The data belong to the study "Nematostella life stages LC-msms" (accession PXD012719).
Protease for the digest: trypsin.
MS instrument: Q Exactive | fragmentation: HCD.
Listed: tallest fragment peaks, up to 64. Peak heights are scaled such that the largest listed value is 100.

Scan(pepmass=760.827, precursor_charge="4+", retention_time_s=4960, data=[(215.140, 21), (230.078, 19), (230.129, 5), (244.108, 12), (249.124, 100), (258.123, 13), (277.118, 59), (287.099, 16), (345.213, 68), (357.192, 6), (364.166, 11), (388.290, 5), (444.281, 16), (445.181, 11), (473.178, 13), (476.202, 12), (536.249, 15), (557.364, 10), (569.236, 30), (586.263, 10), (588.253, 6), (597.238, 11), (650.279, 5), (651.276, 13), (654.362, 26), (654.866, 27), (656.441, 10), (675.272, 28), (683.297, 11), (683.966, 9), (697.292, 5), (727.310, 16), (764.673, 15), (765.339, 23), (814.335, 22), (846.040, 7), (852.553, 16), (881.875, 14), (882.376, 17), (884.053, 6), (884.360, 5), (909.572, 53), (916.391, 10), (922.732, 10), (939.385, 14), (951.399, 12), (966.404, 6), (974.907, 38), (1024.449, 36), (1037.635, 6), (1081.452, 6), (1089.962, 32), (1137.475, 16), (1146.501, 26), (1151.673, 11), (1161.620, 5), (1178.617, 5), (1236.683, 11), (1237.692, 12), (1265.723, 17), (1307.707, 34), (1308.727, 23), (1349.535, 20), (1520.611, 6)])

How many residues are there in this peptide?
Residues: 27.

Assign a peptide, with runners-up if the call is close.
FENDGWLMVADNKGNPDGEHYDATC(+57.02)GK (0.99)

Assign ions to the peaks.
ND internal	230.078
GW internal	244.108
a2	249.124
b2	277.118
NDG internal	287.099
GWL internal	357.192
y3	364.166
NDGW internal	473.178
y8^2	476.202
y5	536.249
y10^2	569.236
y16^3	588.253
y18^3	650.279
y6	651.276
y12^2	675.272
y19^3	683.297
y21^3	764.673
y7	814.335
y16^2	881.875
y16^2 M+1	882.376
y24^3	884.053
y17^2	939.385
y8	951.399
y18-NH3^2	966.404
y18^2	974.907
y19^2	1024.449
y20-NH3^2	1081.452
y20^2	1089.962
y10	1137.475
y21^2	1146.501
y12	1349.535
y14	1520.611

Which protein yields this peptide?
Uncharacterized protein (NEMVEDRAFT_v1g243058, A7S5T2), residues 147 to 173.

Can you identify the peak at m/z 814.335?
What appears at m/z 814.335 is y7, namely the last 7 residues (YDATCGK), charge 1+.

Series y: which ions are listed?
y3, y5, y6, y7, y8, y10, y12, y14, y16, y17, y18, y19, y20, y21 and y24.

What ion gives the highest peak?
The peak at m/z 249.124 is the ion a2, which here means the first 2 residues (FE), charge 1+, minus CO.